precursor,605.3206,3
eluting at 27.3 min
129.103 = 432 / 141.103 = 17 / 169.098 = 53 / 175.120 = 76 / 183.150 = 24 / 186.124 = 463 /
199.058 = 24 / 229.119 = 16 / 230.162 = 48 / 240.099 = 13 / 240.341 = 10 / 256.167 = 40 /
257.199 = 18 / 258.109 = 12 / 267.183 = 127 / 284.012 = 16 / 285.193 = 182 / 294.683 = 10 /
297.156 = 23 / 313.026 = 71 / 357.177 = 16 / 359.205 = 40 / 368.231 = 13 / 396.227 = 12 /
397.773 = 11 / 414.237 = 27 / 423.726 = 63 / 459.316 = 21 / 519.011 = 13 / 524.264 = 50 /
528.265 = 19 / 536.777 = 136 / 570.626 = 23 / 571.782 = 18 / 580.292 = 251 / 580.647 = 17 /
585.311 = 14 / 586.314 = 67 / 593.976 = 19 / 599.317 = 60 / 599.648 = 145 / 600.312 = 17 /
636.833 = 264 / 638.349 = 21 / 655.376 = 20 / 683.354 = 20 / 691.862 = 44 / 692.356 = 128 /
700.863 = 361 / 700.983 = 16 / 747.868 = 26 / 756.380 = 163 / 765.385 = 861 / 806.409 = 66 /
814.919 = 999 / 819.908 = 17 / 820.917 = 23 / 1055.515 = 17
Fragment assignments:
169.098,b2-NH3
175.120,y1
186.124,b2
229.119,internal VE
230.162,y3++
240.099,internal EQ-H2O
257.199,a3
258.109,internal EQ
267.183,b3-H2O
285.193,b3
294.683,y4++
357.177,internal VEQ
359.205,y5++
396.227,b4-H2O
414.237,b4
423.726,y6++
459.316,y3
528.265,y8-NH3++
536.777,y8++
571.782,y9-NH3++
580.292,y9++
586.314,y14+++
599.317,precursor-H2O+++
599.648,precursor-NH3+++
636.833,y10++
638.349,b6-NH3
655.376,b6
691.862,y11-H2O++
692.356,y11-NH3++
700.863,y11++
756.380,y12-H2O++
765.385,y12++
806.409,y13-NH3++
814.919,y13++
1055.515,y8-NH3
Top candidate: GKVEQLSPEEEEKRR (99%)
Share of listed intensity explained: 84%
Backbone bonds with an ion: 12 of 14
From protein: Protein c-Fos (FOS, P01100)
Location: 127-141
Taxon: Homo sapiens
Observed mass: 1812.940 Da
Order not shown by the fragments: P8-E9, K13-R14

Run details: Species: Homo sapiens. The digest was prepared with trypsin. These are HCD spectra.